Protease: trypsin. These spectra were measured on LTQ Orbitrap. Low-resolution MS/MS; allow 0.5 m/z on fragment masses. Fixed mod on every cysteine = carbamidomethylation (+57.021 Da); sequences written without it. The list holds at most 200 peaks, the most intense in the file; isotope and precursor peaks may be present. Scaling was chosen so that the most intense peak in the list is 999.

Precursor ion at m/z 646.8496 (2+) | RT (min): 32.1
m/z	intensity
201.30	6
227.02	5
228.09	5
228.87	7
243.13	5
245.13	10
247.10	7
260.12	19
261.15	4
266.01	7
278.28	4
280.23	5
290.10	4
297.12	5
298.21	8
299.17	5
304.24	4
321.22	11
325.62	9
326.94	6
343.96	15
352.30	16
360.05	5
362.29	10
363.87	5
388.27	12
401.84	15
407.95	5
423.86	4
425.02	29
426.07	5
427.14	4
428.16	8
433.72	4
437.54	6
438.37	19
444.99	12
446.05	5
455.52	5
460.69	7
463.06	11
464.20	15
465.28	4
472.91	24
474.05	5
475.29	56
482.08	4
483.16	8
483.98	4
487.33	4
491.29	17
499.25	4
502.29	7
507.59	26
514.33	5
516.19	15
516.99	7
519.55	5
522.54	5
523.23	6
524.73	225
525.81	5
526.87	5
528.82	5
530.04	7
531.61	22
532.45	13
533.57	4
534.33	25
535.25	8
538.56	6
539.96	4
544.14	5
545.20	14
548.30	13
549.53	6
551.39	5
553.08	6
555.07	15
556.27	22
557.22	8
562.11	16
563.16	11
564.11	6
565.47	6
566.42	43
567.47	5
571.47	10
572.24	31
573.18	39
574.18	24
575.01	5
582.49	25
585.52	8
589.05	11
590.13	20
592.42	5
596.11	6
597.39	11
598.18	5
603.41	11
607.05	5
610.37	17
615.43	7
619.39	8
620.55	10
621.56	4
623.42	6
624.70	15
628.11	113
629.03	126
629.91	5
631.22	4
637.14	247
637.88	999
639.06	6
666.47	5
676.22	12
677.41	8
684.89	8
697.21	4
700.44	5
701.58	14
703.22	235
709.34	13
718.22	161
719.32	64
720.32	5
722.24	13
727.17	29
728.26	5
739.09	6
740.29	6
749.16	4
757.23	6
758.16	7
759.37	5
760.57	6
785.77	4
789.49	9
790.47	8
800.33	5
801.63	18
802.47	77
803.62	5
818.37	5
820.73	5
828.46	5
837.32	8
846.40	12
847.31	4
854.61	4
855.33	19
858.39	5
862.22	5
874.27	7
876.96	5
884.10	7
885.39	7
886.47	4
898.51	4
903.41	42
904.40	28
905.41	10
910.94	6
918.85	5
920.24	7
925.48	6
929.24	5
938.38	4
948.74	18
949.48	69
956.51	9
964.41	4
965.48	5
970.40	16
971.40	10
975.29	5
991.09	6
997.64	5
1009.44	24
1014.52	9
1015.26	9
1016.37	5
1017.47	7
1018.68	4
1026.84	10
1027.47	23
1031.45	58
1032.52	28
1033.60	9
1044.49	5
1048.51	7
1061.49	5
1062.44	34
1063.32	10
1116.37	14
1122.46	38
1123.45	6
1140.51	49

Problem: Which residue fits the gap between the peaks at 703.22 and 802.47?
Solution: Difference 99.25, in line with valine (V) (residue mass 99.07).

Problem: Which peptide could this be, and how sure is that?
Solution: EDVFVHQTAIK(+6)
Assignment confidence: 99%

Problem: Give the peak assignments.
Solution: 475.29 -> y8++; 524.73 -> y9++; 566.42 -> y5; 567.47 -> y5 13C; 572.24 -> b5-H2O; 582.49 -> y10++; 590.13 -> b5; 637.88 -> parent-H2O++; 703.22 -> y6; 727.17 -> b6; 728.26 -> b6 13C; 802.47 -> y7; 803.62 -> y7 13C; 949.48 -> y8; 1009.44 -> b9-H2O; 1027.47 -> b9; 1031.45 -> y9-NH3; 1032.52 -> y9-NH3 13C; 1122.46 -> b10-H2O; 1123.45 -> b10-H2O 13C; 1140.51 -> b10

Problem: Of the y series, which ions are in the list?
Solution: y5, y6, y7, y8, y9 and y10.

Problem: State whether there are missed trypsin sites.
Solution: None.

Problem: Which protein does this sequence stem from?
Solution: Y-box-binding protein 1 (Ybx1, P62960), residues 80 to 90; number of other genes with the same peptide: 3.